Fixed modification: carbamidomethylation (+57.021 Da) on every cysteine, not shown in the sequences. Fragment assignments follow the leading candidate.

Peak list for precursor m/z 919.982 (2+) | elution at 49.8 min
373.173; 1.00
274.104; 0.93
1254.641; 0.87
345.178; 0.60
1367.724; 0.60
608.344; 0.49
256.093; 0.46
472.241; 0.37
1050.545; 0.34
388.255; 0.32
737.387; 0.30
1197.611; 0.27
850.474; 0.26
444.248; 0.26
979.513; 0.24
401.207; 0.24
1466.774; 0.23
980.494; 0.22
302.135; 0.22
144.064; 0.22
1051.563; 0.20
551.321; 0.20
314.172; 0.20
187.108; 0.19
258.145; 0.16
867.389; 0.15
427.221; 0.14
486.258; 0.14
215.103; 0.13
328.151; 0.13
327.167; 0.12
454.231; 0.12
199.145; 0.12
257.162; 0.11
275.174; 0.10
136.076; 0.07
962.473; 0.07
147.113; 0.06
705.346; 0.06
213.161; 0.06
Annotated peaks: 147.113 is y1 +K; 275.174 is y2 +Q; 388.255 is y3 +L; 551.321 is y4 +Y; 608.344 is y5 +G; 737.387 is y6 +E; 850.474 is y7 +L; 979.513 is y8 +E; 1050.545 is y9 +A; 1197.611 is y10 +F; 1254.641 is y11 +G; 1367.724 is y12 +L; 274.104 is b3 +ASD; 373.173 is b4 +V; 472.241 is b5 +V; 257.162 is y2-H2O; 258.145 is y2-NH3; 256.093 is b3-H2O; 454.231 is b5-H2O; 345.178 is a4; 444.248 is a5; 187.108 is int DV-CO; 199.145 is int VV; 213.161 is int VL; 215.103 is int DV; 302.135 is int SDV; 314.172 is int DVV; 401.207 is int SDVV; 136.076 is immonium Y
Call: ASDVVLGFAELEGYLQK 99%
PTMs: none
Elemental formula: C84H131N19O27
Backbone bonds with an ion: 14 of 16
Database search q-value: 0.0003
Protein: Galactose mutarotase (GALM, Q96C23)
Organism: Homo sapiens
Order taken from the database: A1-D3

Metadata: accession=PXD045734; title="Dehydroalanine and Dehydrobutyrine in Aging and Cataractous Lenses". Organism of origin: Homo sapiens. Conditions of this sample: material: lens fiber cells; extract: urea-insoluble fraction. Peptides were generated by digestion with trypsin. Mass spectrometer: Q Exactive. Fragmentation method: HCD.